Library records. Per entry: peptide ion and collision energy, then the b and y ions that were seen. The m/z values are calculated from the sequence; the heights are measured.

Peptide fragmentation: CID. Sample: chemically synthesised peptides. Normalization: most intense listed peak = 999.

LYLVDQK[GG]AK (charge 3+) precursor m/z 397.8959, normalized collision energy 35
147.11	10	y(1)
218.15	80	y(2)
277.15	250	b(2)
294.68	30	y(4)^2
352.19	30	y(5)^2
401.72	30	y(6)^2
458.27	999	y(7)^2
460.29	80	y(3)
487.77	20	b(7)^2
489.31	30	b(4)
539.80	240	y(8)^2
588.35	20	y(4)
604.33	20	b(5)
703.37	100	y(5)
802.44	20	y(6)

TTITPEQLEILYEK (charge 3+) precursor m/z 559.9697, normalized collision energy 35
203.10	20	b(2)
276.16	120	y(2)
316.19	30	b(3)
333.20	160	y(5)^2
397.72	110	y(6)^2
417.23	30	b(4)
439.22	689	y(3)
454.26	240	y(7)^2
514.29	130	b(5)
518.29	90	y(8)^2
552.30	589	y(4)
582.81	40	y(9)^2
631.34	30	y(10)^2
643.33	70	b(6)
665.39	999	y(5)
681.86	40	y(11)^2
738.40	100	y(12)^2
771.39	70	b(7)
788.93	30	y(13)^2
794.43	759	y(6)
884.47	50	b(8)
907.51	210	y(7)
1013.51	40	b(9)
1035.57	20	y(8)
1126.60	20	b(10)

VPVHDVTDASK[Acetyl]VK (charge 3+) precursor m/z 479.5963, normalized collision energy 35
147.11	20	y(1)
197.13	40	b(2)
217.13	60	b(4)^2
246.18	80	y(2)
252.16	30	y(4)^2
274.64	100	b(5)^2
287.68	110	y(5)^2
324.18	280	b(6)^2
345.20	120	y(6)^2
374.70	290	b(7)^2
395.72	300	y(7)^2
416.29	180	y(3)
432.22	519	b(8)^2
433.26	200	b(4)
445.25	40	y(8)^2
467.74	430	b(9)^2
502.77	50	y(9)^2
503.32	749	y(4)
511.25	20	b(10)^2
548.28	220	b(5)
571.30	70	y(10)^2
574.36	519	y(5)
596.30	90	b(11)^2
620.83	200	y(11)^2
645.84	50	b(12)^2
647.35	310	b(6)
669.36	999	y(12)^2
689.38	639	y(6)
748.40	130	b(7)
790.43	340	y(7)
863.43	80	b(8)
889.50	10	y(8)
934.46	20	b(9)
1004.53	20	y(9)

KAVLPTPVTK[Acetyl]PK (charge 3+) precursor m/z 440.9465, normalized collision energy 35
244.17	40	y(2)
255.18	30	b(5)^2
258.16	20	y(4)^2
299.21	10	b(3)
305.70	190	b(6)^2
354.23	70	b(7)^2
356.22	999	y(6)^2
403.76	120	b(8)^2
412.29	120	b(4)
414.27	60	y(3)
454.28	30	b(9)^2
455.27	20	y(8)^2
509.34	20	b(5)
511.82	20	y(9)^2
515.32	210	y(4)
539.34	50	b(10)^2
561.35	10	y(10)^2
587.86	140	b(11)^2
596.87	10	y(11)^2
610.39	490	b(6)
614.39	100	y(5)
707.45	10	b(7)
711.44	190	y(6)

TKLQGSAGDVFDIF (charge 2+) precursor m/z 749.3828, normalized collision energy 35
230.15	20	b(2)
279.17	50	y(2)
343.23	30	b(3)
394.20	20	y(3)
471.29	60	b(4)
528.31	40	b(5)
541.27	70	y(4)
552.79	30	b(11)^2
610.30	440	b(12)^2
615.35	100	b(6)
640.33	50	y(5)
666.84	999	b(13)^2
686.38	90	b(7)
698.86	80	y(13)^2
755.36	60	y(6)
812.38	30	y(7)
858.43	70	b(9)
883.42	40	y(8)
957.50	190	b(10)
970.45	30	y(9)
1027.47	90	y(10)
1104.57	170	b(11)
1155.53	30	y(11)
1219.60	260	b(12)
1268.62	70	y(12)
1332.68	30	b(13)

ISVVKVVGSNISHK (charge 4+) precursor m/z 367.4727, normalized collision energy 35
201.12	50	b(2)
299.67	10	y(5)^2
314.18	60	y(9)^3
356.88	30	y(10)^3
371.20	40	y(3)
389.90	60	y(11)^3
399.26	10	b(4)
421.23	50	y(8)^2
422.92	559	y(12)^3
440.93	10	b(13)^3
451.93	999	y(13)^3
470.76	30	y(9)^2
484.29	10	y(4)
492.30	30	b(10)^2
534.81	30	y(10)^2
584.35	40	y(11)^2

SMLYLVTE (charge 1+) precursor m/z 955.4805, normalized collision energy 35
332.16	80	b(3)
461.26	60	y(4)
495.23	80	b(4)
608.31	330	b(5)
624.32	110	y(5)
707.38	999	b(6)
737.41	80	y(6)
808.43	340	b(7)

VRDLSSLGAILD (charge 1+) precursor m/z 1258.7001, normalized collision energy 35
371.20	60	b(3)
484.29	10	b(4)
571.32	20	b(5)
658.35	30	b(6)
771.44	50	b(7)
828.46	60	b(8)
899.49	90	b(9)
1012.58	280	b(10)
1125.66	999	b(11)
1159.63	20	y(11)

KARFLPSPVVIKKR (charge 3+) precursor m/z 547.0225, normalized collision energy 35
175.12	190	y(1)
216.16	10	y(3)^2
272.70	70	y(4)^2
303.21	160	y(2)
308.70	30	b(5)^2
322.23	210	y(5)^2
356.24	30	b(3)
357.23	130	b(6)^2
371.77	40	y(6)^2
400.74	230	b(7)^2
420.29	569	y(7)^2
431.31	430	y(3)
449.27	380	b(8)^2
463.81	30	y(8)^2
498.80	470	b(9)^2
503.31	100	b(4)
512.34	110	y(9)^2
568.88	20	y(10)^2
604.88	100	b(11)^2
616.39	210	b(5)
642.41	40	y(11)^2
643.46	999	y(5)
668.93	70	b(12)^2
713.45	70	b(6)
720.46	40	y(12)^2
732.97	390	b(13)^2
742.53	250	y(6)
755.98	70	y(13)^2
800.48	190	b(7)
839.58	270	y(7)
926.61	60	y(8)
996.60	110	b(9)
1023.67	20	y(9)
1095.67	60	b(10)
1208.75	40	b(11)